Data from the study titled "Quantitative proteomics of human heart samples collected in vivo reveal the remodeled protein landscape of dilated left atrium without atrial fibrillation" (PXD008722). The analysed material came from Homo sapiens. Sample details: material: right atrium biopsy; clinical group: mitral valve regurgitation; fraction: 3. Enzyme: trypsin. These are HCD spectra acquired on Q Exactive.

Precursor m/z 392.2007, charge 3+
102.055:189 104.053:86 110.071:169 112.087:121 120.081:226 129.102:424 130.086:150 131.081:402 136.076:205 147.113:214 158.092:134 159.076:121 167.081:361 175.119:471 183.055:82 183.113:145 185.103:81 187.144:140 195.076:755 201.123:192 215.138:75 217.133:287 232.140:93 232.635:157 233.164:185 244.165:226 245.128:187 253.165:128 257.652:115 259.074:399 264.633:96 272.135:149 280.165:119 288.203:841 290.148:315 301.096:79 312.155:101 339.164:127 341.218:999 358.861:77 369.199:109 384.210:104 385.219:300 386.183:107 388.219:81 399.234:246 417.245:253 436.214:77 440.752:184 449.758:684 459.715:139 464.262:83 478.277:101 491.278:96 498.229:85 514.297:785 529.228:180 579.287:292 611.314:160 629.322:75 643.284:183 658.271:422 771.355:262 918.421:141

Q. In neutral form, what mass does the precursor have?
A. By the relation M = (m/z − 1.00728) × 3, M is 1173.580 Da.

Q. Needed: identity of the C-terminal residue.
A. Arginine, symbol R.

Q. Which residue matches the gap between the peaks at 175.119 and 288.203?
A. Gap 113.084: leucine or isoleucine (L/I), residue mass 113.084.

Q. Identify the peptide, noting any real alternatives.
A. EM[Oxidation]LRDPELR
P(correct): 0.99

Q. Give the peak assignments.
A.
y2	288.203
y4	514.297
y7++	449.758
y1	175.119
b2-H2O	259.074
internal LRD	385.219
y3	417.245
y3-H2O	399.234
a1	102.055
y7-H2O++	440.752
b5-H2O	643.284
y5-H2O	611.314
y1-NH3	158.092
immonium R-NH3	112.087
y4++	257.652
y6-H2O++	384.210
b4-H2O++	264.633
immonium M	104.053
internal RDPE	498.229
y5	629.322

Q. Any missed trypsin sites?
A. 1, on the C-terminal side of R4.

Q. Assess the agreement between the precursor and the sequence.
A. Since the calculated m/z is 392.2010, the error works out to -0.8 ppm.

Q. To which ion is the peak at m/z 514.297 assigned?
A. It is y4 at m/z 514.297: the last 4 residues (PELR), charge 1+.

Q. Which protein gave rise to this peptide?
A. Serine/threonine-protein kinase MRCK beta (CDC42BPB, Q9Y5S2), residues 1571 to 1579.